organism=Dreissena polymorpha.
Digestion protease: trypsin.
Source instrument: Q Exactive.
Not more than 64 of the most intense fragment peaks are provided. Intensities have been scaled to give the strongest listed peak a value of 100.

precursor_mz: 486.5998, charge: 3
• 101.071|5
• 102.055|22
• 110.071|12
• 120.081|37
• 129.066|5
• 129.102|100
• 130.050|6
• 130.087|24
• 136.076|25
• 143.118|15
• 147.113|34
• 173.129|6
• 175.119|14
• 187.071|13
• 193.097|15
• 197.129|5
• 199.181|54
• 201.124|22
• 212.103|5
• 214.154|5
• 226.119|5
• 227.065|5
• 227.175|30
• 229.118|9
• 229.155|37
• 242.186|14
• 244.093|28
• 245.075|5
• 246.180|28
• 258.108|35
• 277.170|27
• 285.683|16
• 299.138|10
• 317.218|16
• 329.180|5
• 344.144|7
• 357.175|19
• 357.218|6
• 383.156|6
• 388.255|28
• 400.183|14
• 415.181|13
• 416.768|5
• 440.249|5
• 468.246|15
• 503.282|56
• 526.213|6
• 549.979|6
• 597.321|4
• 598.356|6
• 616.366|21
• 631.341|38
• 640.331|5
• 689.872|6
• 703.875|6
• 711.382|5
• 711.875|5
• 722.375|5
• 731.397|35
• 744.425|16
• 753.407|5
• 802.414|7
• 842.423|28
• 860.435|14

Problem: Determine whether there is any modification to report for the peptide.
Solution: No, none.

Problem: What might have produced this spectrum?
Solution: LKDQIEDIDAAVK - almost certain, 99%

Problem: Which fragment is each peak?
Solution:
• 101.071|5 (immonium Q)
• 102.055|22 (immonium E)
• 110.071|12 (unassigned)
• 120.081|37 (unassigned)
• 129.066|5 (unassigned)
• 129.102|100 (y1-H2O)
• 130.050|6 (unassigned)
• 130.087|24 (y1-NH3)
• 136.076|25 (unassigned)
• 143.118|15 (unassigned)
• 147.113|34 (y1)
• 173.129|6 (unassigned)
• 175.119|14 (unassigned)
• 187.071|13 (unassigned)
• 193.097|15 (unassigned)
• 197.129|5 (unassigned)
• 199.181|54 (unassigned)
• 201.124|22 (unassigned)
• 212.103|5 (unassigned)
• 214.154|5 (unassigned)
• 226.119|5 (unassigned)
• 227.065|5 (unassigned)
• 227.175|30 (unassigned)
• 229.118|9 (unassigned)
• 229.155|37 (y2-NH3)
• 242.186|14 (b2)
• 244.093|28 (unassigned)
• 245.075|5 (unassigned)
• 246.180|28 (y2)
• 258.108|35 (internal DAA)
• 277.170|27 (unassigned)
• 285.683|16 (unassigned)
• 299.138|10 (unassigned)
• 317.218|16 (y3)
• 329.180|5 (unassigned)
• 344.144|7 (internal DID)
• 357.175|19 (internal DQI)
• 357.218|6 (unassigned)
• 383.156|6 (unassigned)
• 388.255|28 (y4)
• 400.183|14 (unassigned)
• 415.181|13 (internal DIDA)
• 416.768|5 (unassigned)
• 440.249|5 (unassigned)
• 468.246|15 (b4-NH3)
• 503.282|56 (y5)
• 526.213|6 (unassigned)
• 549.979|6 (unassigned)
• 597.321|4 (unassigned)
• 598.356|6 (b5)
• 616.366|21 (y6)
• 631.341|38 (unassigned)
• 640.331|5 (unassigned)
• 689.872|6 (unassigned)
• 703.875|6 (unassigned)
• 711.382|5 (unassigned)
• 711.875|5 (unassigned)
• 722.375|5 (unassigned)
• 731.397|35 (y7)
• 744.425|16 (unassigned)
• 753.407|5 (unassigned)
• 802.414|7 (unassigned)
• 842.423|28 (b7)
• 860.435|14 (y8)

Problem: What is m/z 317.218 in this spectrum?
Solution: Ion y3 is the peak at m/z 317.218: the last 3 residues (AVK), charge 1+.

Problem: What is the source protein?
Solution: Transcriptional coactivator p15 (PC4) C-terminal domain-containing protein (DPMN_048374, A0A9D4DBH5), residues 128 to 140.

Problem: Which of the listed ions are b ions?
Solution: b2, b5 and b7.

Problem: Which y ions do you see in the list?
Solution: y1, y2, y3, y4, y5, y6, y7 and y8.